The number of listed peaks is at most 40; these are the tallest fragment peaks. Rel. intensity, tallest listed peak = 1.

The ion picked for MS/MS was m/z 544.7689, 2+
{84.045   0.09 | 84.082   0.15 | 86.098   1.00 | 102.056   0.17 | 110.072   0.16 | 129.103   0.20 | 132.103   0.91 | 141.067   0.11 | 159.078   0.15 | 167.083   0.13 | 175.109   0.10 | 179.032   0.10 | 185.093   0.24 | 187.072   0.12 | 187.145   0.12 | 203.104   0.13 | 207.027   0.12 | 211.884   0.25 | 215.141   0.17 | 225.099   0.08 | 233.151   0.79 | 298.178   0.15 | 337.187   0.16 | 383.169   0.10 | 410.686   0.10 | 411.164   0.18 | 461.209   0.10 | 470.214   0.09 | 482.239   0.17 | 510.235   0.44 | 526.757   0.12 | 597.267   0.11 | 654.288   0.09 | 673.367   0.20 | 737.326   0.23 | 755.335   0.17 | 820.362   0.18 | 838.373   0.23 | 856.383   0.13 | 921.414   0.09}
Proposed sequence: GESHVSGTTTL (confidence 99%)
Mass error: +8.0 ppm
Matched intensity: 73%
Bond coverage: 8 of 10
Protein's organism: Homo sapiens
Order not shown by the fragments: G1-E2, S3-H4
Ions assigned:
86.10 immonium L/I
132.10 y1
233.15 y2
510.24 b5
185.09 internal TT-H2O
838.37 b9-H2O
737.33 b8-H2O
411.16 b4
755.34 b8
215.14 y2-H2O
102.06 immonium E
482.24 a5
110.07 immonium H
159.08 a2
856.38 b9
203.10 internal TT
187.07 b2
597.27 b6
175.11 internal TT-CO
383.17 a4
654.29 b7
470.21 b10-H2O²⁺
84.05 immonium E-H2O
225.10 internal SH

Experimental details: Sample species: Homo sapiens. Sample details: strain: HAP1; material: cultured cells; extract: HLA class I immunopeptides (W6/32 immunoprecipitation). No protease step here; the peptides were measured undigested. Fragmentation by HCD; spectra measured on Q Exactive HF.